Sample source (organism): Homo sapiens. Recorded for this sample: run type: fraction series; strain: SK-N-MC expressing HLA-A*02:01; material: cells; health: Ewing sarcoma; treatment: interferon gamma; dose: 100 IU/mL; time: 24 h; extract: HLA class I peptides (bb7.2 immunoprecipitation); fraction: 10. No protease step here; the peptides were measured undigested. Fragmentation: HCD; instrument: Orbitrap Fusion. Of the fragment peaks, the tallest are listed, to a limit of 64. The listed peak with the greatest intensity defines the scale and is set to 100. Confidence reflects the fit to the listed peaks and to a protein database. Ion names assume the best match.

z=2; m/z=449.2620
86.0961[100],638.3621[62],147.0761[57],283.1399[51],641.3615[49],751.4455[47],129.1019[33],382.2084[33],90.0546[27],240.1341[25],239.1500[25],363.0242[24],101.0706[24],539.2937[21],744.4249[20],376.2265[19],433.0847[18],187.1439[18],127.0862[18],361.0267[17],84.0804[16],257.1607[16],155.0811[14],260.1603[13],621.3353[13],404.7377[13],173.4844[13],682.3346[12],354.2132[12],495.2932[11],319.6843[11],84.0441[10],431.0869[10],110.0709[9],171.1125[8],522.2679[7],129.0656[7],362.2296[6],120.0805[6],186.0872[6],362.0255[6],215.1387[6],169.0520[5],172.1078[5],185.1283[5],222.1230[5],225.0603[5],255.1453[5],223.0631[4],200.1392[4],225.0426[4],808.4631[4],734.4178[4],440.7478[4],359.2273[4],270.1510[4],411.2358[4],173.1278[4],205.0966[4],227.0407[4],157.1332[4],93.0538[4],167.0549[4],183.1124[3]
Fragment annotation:
  84.0441 immonium Q-NH3
  84.0804 immonium K-NH3
  86.0961 immonium L/I
  90.0546 y1
  101.0706 immonium Q
  127.0862 internal PG-CO
  129.0656 y2-H2O
  147.0761 y2
  155.0811 internal PG
  171.1125 internal IG
  186.0872 internal GQ
  239.1500 b2-H2O
  240.1341 b2-NH3
  257.1607 b2
  260.1603 y3
  270.1510 b5 2+
  283.1399 internal QPG
  319.6843 b6 2+
  354.2132 b3
  359.2273 y4
  376.2265 b7 2+
  382.2084 internal PGQV
  404.7377 b8 2+
  411.2358 b4
  440.7478 parent-NH3 2+
  495.2932 internal PGQVI
  522.2679 b5-NH3
  539.2937 b5
  621.3353 b6-NH3
  638.3621 b6
  641.3615 y7
  734.4178 b7-NH3
  751.4455 b7
  808.4631 b8
Hits:
  KQPGQVIGA - very strong
Mods: none
Calculated mass: 896.5080 Da
Explained intensity: 74%
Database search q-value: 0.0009
From protein: YEATS domain-containing protein 2 (YEATS2, Q9ULM3)
Organism: Homo sapiens